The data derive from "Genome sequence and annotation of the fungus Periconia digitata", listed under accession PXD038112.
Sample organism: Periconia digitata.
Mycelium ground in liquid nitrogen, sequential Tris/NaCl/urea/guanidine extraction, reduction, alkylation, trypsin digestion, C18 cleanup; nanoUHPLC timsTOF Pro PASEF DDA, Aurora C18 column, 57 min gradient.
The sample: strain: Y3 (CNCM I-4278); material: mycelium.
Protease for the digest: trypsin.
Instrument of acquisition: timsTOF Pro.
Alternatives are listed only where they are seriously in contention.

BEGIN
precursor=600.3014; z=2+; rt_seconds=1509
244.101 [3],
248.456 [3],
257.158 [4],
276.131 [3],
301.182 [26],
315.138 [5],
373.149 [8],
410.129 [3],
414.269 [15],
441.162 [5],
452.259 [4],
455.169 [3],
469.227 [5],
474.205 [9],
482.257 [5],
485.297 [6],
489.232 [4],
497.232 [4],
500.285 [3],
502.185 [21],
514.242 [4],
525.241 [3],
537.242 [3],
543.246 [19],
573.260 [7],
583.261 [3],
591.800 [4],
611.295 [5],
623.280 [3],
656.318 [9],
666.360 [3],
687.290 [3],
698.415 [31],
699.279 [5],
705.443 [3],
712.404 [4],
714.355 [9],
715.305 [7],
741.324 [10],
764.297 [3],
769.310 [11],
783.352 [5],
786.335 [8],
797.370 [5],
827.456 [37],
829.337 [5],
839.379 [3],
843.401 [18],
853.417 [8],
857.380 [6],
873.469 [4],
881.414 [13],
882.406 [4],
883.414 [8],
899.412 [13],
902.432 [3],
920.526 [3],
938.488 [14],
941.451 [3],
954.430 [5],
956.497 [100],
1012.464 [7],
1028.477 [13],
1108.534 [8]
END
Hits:
#1 GWEEVNALPGK, firm, 99%
Modifications: none; Theoretical neutral mass: 1198.5982 Da; Bonds covered: 6 of 10; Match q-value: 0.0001; Protein's organism: Periconia digitata; Observed mass: 1198.588 Da
Labelled peaks: y9+ = 956.497; y8+ = 827.456; y7+ = 698.415; y3+ = 301.182; b4+ = 502.185; y4+ = 414.269; y9-H2O+ = 938.488; b8+ = 899.412; b8-H2O+ = 881.414; b7-NH3+ = 769.310; b3+ = 373.149; b7+ = 786.335; b6+ = 715.305; y5+ = 485.297; b8-NH3+ = 882.406; prec-NH3++ = 591.800